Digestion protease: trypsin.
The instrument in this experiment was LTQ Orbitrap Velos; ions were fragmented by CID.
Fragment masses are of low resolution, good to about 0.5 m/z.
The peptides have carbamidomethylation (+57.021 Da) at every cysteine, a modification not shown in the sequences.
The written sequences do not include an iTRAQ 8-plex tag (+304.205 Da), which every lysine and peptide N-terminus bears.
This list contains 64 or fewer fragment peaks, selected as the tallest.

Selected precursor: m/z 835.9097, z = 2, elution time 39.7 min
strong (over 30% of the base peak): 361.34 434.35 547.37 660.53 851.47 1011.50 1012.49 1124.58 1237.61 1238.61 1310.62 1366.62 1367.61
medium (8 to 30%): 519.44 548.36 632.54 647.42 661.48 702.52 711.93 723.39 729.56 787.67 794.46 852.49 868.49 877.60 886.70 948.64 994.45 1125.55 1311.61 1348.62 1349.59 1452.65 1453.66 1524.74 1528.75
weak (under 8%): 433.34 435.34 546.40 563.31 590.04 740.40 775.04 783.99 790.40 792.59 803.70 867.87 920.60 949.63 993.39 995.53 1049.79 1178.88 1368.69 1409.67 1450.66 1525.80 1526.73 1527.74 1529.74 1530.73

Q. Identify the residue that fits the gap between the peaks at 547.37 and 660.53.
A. Here the gap is 113.16, a match for leucine or isoleucine (L/I) with its residue mass of 113.08.

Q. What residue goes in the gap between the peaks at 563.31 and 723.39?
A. Gap of 160.08 observed, consistent with residue mass 160.03 for cysteine (C) with carbamidomethylation.

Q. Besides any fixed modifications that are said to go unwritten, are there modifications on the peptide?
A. No, nothing to report.

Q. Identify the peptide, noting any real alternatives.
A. ELICGACSDVSR 0.99

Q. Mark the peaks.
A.
- y3, 361.34
- b1, 434.35
- b1 13C, 435.34
- a2, 519.44
- y5-NH3, 546.40
- b2, 547.37
- b2 13C, 548.36
- y5, 563.31
- a3, 632.54
- b3, 660.53
- b3 13C, 661.48
- y6, 723.39
- a4, 792.59
- y7, 794.46
- y8, 851.47
- y8 13C, 852.49
- b5, 877.60
- a6, 920.60
- b6, 948.64
- b6 13C, 949.63
- y9-H2O, 993.39
- y9-NH3, 994.45
- y9-NH3 13C, 995.53
- y9, 1011.50
- y9 13C, 1012.49
- y10, 1124.58
- y10 13C, 1125.55
- y11, 1237.61
- y11 13C, 1238.61
- b9, 1310.62
- b9 13C, 1311.61
- b10, 1409.67

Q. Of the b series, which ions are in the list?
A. b1, b2, b3, b5, b6, b9 and b10.

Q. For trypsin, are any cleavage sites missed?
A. It has none.

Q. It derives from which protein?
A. RCR-type E3 ubiquitin transferase (Mycbp2, A0A8I6A2N3, Rattus norvegicus), residues 4759 to 4770.

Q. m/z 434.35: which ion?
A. m/z 434.35 corresponds to b1, i.e. the first residue (E), charge 1+.